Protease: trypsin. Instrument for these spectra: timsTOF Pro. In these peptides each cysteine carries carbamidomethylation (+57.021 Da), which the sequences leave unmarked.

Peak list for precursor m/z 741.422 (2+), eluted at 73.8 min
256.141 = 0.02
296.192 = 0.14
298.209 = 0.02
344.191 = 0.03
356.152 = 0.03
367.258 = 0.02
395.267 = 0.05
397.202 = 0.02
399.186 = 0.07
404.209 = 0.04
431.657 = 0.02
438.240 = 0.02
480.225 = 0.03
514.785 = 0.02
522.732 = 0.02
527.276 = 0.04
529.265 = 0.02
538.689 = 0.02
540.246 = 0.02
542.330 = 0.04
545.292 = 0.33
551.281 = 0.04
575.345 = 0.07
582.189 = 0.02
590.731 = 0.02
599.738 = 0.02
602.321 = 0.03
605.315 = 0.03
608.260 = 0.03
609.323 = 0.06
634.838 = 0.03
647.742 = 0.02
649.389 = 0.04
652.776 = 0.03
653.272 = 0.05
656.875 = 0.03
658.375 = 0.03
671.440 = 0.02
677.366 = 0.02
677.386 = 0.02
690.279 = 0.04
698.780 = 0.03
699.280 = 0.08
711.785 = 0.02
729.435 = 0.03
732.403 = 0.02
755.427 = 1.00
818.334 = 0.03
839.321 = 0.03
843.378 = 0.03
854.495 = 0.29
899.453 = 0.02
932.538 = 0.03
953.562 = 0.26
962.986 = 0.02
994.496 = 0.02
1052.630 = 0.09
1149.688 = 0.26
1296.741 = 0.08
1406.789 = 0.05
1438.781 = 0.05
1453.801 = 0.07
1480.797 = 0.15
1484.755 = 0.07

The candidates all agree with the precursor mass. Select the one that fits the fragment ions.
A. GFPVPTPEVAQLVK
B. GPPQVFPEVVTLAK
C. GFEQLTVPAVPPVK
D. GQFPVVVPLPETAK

Candidate D. Number of matched b and y ions: 0 for A, 0 for B, 0 for C and 9 for D.

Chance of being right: 0.99
What each peak is: y5 = 545.292, y6 = 658.375, y7 = 755.427, y8 = 854.495, y9 = 953.562, y10 = 1052.630, y11 = 1149.688, y11++ = 575.345, y12 = 1296.741, y5-H2O = 527.276, y13-H2O = 1406.789, internal VVV = 298.209, internal PVVV = 395.267, internal PETA = 399.186, internal PLPETA = 609.323